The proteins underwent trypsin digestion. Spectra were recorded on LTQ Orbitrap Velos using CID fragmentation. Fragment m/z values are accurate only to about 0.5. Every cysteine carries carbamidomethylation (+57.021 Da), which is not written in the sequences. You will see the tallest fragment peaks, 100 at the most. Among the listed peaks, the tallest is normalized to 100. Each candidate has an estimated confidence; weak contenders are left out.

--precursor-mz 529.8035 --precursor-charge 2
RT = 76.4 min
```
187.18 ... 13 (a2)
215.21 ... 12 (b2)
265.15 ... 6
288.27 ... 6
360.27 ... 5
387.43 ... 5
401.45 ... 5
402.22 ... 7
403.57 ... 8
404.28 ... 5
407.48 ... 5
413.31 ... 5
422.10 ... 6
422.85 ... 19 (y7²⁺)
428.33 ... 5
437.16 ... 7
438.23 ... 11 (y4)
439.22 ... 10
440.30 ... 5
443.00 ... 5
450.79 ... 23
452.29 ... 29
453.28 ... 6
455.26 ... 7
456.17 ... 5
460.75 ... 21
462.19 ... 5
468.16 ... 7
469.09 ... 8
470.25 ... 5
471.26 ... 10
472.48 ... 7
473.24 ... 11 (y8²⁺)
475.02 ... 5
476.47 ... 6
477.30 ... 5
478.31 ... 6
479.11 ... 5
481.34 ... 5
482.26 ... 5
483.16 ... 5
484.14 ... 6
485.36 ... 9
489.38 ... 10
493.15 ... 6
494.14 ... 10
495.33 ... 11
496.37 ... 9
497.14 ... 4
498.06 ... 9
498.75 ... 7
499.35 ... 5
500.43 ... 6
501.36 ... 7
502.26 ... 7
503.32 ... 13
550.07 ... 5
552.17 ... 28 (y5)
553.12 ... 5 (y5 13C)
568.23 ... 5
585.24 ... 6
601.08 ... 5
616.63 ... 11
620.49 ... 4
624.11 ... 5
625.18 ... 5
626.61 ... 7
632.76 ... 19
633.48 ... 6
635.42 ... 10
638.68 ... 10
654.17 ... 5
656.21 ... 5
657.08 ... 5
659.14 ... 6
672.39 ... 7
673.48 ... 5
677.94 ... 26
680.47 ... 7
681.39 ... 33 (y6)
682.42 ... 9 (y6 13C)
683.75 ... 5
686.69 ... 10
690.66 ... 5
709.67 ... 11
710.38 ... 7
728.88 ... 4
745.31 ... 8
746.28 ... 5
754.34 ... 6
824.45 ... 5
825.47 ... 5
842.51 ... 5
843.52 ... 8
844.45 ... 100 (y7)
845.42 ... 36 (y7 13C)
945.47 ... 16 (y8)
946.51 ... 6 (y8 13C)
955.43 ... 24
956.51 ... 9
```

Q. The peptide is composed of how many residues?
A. Residues: 9.

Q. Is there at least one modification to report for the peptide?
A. Yes, a heavy SILAC label on K9.

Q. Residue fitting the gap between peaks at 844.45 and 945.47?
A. The gap comes to 101.02. The residue that fits is threonine (T), residue mass 101.05.

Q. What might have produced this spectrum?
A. LTYENGLLK(+8) - confident

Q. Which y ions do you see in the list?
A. y4, y5, y6, y7 and y8.